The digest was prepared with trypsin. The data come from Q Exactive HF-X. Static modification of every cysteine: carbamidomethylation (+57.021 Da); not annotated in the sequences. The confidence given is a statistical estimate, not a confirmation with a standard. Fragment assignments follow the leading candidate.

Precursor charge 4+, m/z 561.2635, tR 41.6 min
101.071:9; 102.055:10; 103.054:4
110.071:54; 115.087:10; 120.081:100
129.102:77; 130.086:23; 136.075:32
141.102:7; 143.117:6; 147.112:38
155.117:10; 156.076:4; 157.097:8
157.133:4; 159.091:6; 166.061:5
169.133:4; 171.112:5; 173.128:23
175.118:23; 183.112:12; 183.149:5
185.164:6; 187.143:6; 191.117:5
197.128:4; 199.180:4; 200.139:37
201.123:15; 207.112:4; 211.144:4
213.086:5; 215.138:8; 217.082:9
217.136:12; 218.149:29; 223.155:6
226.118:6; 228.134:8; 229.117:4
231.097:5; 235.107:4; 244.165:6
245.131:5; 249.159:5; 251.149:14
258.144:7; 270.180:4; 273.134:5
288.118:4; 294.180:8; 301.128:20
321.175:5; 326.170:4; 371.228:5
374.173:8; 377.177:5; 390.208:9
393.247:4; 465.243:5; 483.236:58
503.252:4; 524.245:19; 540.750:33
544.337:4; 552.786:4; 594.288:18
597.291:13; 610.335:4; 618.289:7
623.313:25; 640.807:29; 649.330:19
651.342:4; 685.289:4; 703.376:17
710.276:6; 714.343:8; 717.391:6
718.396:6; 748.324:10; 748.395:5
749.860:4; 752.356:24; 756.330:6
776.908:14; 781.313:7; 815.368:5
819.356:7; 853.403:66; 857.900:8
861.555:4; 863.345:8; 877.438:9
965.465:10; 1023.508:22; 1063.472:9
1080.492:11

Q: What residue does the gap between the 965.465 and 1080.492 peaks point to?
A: Peak-to-peak difference 115.027; matches asparagine (N) with deamidation, residue mass 115.027.

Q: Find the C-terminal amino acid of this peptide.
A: Lysine [K].

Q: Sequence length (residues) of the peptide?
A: 19 amino acid residues.

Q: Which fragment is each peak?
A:
147.11: y1
218.15: y2
965.47: y8
483.24: y8++
1080.49: y9
540.75: y9++
597.29: y10++
640.81: y11++
714.34: y12++
749.86: y13++
857.90: y15++
228.13: b2
815.37: b7
129.10: y1-H2O
130.09: y1-NH3
201.12: y2-NH3
1063.47: y9-NH3
374.17: b3-NH3
200.14: a2
207.11: internal FS-CO
217.08: internal SE
229.12: internal IN[+0.9840]
235.11: internal FS
273.13: internal YH-CO
288.12: internal SEA
301.13: internal YH
102.06: imm E
110.07: imm H
120.08: imm F
136.08: imm Y

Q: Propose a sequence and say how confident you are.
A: NLYHSEAFSIN[+0.9840]FRDAEEAK, high